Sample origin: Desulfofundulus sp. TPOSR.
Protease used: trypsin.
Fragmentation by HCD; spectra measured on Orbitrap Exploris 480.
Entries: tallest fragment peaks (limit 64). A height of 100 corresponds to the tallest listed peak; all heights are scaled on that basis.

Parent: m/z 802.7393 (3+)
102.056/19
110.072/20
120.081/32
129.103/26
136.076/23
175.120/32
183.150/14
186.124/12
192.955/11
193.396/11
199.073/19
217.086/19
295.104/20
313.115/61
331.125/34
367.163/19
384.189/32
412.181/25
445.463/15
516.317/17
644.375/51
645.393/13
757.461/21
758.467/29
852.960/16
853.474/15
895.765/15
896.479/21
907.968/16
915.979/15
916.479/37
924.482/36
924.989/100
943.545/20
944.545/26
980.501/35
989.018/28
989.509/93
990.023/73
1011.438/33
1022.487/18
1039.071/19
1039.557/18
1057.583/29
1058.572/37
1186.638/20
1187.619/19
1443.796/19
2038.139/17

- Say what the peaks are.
  y1 at 175.120, y4 at 516.317, y5 at 644.375, y6 at 757.461, y7 at 943.545, y8 at 1057.583, y9 at 1186.638, y15²⁺ at 924.482, y16²⁺ at 989.018, b2 at 217.086, b3 at 331.125, y8-H2O at 1039.557, y15-NH3²⁺ at 915.979, y16-NH3²⁺ at 980.501, b2-H2O at 199.073, b3-H2O at 313.115, b4-H2O at 412.181, a1 at 102.056, immonium F at 120.081

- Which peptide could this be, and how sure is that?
  ESNVEGSFLEKENWLQVLER
Reliability: 0.99

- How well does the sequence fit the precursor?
  Theory gives m/z 802.7360; the error is then +4.1 ppm.